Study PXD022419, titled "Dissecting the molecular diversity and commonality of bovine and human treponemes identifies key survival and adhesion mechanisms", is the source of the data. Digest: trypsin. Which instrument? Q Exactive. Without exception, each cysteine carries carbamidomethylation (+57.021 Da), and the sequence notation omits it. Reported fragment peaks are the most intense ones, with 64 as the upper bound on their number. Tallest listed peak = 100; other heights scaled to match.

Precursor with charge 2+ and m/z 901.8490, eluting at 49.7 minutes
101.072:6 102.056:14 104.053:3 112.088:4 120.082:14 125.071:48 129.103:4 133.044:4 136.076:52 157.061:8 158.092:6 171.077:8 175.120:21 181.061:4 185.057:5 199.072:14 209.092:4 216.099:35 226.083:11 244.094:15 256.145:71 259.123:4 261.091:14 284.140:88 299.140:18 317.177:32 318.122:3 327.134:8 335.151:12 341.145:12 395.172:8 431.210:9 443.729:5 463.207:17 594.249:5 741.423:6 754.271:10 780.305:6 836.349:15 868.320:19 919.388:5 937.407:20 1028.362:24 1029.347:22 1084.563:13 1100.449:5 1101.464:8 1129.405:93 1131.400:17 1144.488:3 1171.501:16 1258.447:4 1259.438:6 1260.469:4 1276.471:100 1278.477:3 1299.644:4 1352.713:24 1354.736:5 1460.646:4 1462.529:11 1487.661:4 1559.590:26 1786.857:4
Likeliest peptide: NEPWFTCNCMQCR
How sure: 0.99
Runners-up: n/a
Modifications: only the fixed ones; Formula: C73H107N23O23S4; Monoisotopic mass: 1801.6793 Da; Bond coverage: 11 of 12; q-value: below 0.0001; Order not shown by the fragments: N1-E2
Annotated peaks:
175.120	y1
335.151	y2
463.207	y3
594.249	y4
754.271	y5
868.320	y6
1028.362	y7
1129.405	y8
1276.471	y9
1462.529	y10
1559.590	y11
780.305	y11++
244.094	b2
341.145	b3
158.092	y1-NH3
318.122	y2-NH3
1258.447	y9-H2O
1259.438	y9-NH3
226.083	b2-H2O
216.099	a2
256.145	int PW-CO
284.140	int PW
431.210	int PWF
101.072	Q immonium
102.056	E immonium
104.053	M immonium
112.088	R-NH3 immonium
120.082	F immonium
133.044	C(cam) immonium